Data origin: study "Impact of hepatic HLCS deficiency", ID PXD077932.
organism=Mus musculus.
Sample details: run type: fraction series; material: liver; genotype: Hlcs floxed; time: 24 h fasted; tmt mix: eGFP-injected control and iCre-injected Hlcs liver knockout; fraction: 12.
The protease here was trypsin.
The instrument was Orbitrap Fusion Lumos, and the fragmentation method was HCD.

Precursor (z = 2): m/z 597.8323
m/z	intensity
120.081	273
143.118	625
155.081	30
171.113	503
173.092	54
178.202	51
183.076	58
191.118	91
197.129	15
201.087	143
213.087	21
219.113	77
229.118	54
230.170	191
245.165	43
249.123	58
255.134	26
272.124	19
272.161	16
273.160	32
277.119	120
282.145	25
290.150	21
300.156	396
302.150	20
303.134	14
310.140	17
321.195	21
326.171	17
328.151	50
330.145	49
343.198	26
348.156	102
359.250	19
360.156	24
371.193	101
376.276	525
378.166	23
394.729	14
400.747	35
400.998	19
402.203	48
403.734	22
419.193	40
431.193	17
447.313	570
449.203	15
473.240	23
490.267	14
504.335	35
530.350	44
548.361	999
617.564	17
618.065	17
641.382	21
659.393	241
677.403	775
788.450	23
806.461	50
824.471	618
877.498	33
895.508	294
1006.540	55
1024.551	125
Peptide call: AVEAFETAK(tmt)
Assignment confidence: 0.99
Mods: a TMT 6/10/11-plex tag on K9 | Molecular formula: C51[13C]4H88N11[15N]O17 | Calculated monoisotopic mass: 1193.6495 Da | Precursor mass error: +0.5 ppm | Intensity explained: 91% | Bonds covered: 7 of 8 | Protein: Sorbitol dehydrogenase (Sord, Q64442)
Peak identities:
548.361 y3
677.403 y4
143.118 a2
824.471 y5
447.313 y2
376.276 y1
171.113 b2
300.156 b3
895.508 y6
120.081 imm. F
659.393 y4-H2O
230.170 tag ion
201.087 int(EA)
1024.551 y7
277.119 int(FE)
348.156 int(EAF)
371.193 b4
191.118 int(AF-CO)
219.113 int(AF)
183.076 int(EA-H2O)
249.123 int(FE-CO)
1006.540 y7-H2O
173.092 int(TA)
229.118 int(VE)
806.461 y5-H2O
330.145 int(EAF-H2O)
530.350 y3-H2O
877.498 y6-H2O
155.081 int(TA-H2O)
343.198 a4
282.145 b3-H2O
360.156 int(FET-H2O)
378.166 int(FET)
403.734 y5-H2O++
359.250 y1-NH3
272.161 a3
449.203 int(AFET)